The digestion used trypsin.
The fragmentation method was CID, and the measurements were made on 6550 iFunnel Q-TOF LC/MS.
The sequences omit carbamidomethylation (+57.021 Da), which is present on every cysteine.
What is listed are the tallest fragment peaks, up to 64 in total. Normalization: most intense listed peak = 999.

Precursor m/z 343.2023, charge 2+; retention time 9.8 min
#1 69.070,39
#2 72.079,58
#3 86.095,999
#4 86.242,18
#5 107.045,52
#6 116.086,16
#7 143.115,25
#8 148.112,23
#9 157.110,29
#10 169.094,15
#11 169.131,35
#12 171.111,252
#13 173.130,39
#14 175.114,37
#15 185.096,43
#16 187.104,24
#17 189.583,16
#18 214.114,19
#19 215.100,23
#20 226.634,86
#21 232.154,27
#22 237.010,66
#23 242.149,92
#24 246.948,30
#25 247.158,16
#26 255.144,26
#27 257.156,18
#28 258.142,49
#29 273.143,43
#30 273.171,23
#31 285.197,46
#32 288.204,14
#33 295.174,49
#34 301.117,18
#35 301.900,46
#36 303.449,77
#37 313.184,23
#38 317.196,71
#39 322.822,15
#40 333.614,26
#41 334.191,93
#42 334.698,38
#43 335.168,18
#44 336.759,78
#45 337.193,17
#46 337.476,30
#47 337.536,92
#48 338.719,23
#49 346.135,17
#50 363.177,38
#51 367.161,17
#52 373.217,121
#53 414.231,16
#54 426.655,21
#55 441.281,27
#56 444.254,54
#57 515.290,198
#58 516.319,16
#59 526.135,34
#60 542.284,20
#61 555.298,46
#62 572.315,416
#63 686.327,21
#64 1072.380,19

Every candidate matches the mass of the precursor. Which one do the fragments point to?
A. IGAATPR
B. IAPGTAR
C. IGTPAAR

Pick A, IGAATPR.

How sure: confident, 99%
Peak annotations:
m/z 86.095: immonium L/I
m/z 143.115: a2
m/z 171.111: b2
m/z 214.114: y4-NH3^2
m/z 242.149: b3
m/z 255.144: y2-NH3
m/z 295.174: b4-H2O
m/z 313.184: b4
m/z 334.191: p-H2O^2
m/z 373.217: y3
m/z 414.231: b5
m/z 444.254: y4
m/z 515.290: y5
m/z 572.315: y6